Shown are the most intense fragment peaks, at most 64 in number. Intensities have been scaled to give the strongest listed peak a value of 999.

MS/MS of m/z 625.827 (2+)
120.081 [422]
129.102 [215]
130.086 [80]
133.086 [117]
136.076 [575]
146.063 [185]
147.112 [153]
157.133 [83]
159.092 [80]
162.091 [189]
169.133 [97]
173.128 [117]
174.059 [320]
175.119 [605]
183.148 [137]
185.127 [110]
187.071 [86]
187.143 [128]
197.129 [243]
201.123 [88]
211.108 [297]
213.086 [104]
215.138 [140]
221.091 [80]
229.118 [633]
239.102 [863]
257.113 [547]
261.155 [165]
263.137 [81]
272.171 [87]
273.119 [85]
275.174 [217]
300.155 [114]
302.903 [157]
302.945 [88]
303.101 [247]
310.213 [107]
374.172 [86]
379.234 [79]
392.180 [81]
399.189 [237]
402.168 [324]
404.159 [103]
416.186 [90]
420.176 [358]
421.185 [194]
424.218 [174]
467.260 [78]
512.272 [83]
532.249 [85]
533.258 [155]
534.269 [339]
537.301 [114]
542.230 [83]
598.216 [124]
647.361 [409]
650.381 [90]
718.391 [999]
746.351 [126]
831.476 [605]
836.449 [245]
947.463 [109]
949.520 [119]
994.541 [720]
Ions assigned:
136.076 → imm. Y
157.133 → int(LA-CO)
175.119 → y1
185.127 → int(LA)
229.118 → a2
239.102 → b2-H2O
257.113 → b2
273.119 → y2-NH3
392.180 → a3
402.168 → b3-H2O
404.159 → y3-NH3
420.176 → b3
421.185 → y3
533.258 → b4
534.269 → y4
647.361 → y5
718.391 → y6
831.476 → y7
994.541 → y8
Best hit: [Delta:H(2)C(2)]-ETYLAILMDR - 90%
Cleavages seen: 7 of 9; Source protein: Succinate--CoA ligase [GDP-forming] subunit beta, mitochondrial (SUCLG2, Q96I99); Residues: 151-160; Taxon: Homo sapiens; Precursor neutral mass: 1249.639 Da; Order taken from the database: E1-T2, M8-D9

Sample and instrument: Organism: Homo sapiens. The sample: extract: 3-10 kDa ultrafiltration fraction. The digestion used trypsin. Setup: Orbitrap Fusion Lumos, HCD.